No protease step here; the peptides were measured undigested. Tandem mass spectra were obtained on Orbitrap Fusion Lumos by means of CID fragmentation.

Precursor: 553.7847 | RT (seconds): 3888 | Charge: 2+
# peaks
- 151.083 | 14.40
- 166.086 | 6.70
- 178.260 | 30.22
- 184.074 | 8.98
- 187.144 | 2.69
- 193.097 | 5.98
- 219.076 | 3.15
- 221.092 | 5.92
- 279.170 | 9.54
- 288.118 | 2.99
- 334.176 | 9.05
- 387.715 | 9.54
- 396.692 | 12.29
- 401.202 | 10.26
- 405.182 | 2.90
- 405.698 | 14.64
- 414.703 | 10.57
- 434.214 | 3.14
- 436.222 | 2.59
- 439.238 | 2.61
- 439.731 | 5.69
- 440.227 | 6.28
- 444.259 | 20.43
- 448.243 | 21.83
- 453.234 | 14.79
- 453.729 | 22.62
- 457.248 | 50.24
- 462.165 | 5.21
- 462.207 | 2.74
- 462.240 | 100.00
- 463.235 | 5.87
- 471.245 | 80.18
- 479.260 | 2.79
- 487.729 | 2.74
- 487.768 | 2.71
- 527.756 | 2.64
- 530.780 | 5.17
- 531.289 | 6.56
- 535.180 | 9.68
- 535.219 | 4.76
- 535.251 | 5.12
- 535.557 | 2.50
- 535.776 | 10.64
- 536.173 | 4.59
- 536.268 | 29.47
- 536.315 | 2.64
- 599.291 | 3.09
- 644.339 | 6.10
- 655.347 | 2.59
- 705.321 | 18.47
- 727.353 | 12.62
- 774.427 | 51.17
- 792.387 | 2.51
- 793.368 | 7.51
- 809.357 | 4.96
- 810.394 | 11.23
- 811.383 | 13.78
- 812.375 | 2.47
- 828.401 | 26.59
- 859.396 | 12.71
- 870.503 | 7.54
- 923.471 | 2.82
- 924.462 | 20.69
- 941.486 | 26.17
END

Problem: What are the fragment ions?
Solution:
- y_1 +F, 166.086
- y_2 +I, 279.170
- y_5 +FQT, 655.347
- b_5, 599.291
- b_6 +Q, 727.353
- b_7 +T, 828.401
- b_7(2+), 414.703
- b_8 +I, 941.486
- b_8(2+), 471.245
- b_4-H2O, 434.214
- b_7-H2O, 810.394
- b_7-NH3, 811.383
- b_7-H2O(2+), 405.698
- b_8-H2O, 923.471
- b_8-NH3, 924.462
- b_8-H2O(2+), 462.240

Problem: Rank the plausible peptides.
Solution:
1. QSVHFQTIF, very high

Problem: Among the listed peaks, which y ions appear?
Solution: y1, y2 and y5.

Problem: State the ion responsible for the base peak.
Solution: m/z 462.240 is b_8-H2O(2+): the first 8 residues (QSVHFQTI), charge 2+ after loss of water.

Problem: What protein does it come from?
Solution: Arginine--tRNA ligase, cytoplasmic (RARS1, P54136), residues 412 to 420.

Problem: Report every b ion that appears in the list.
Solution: b5, b6, b7 and b8.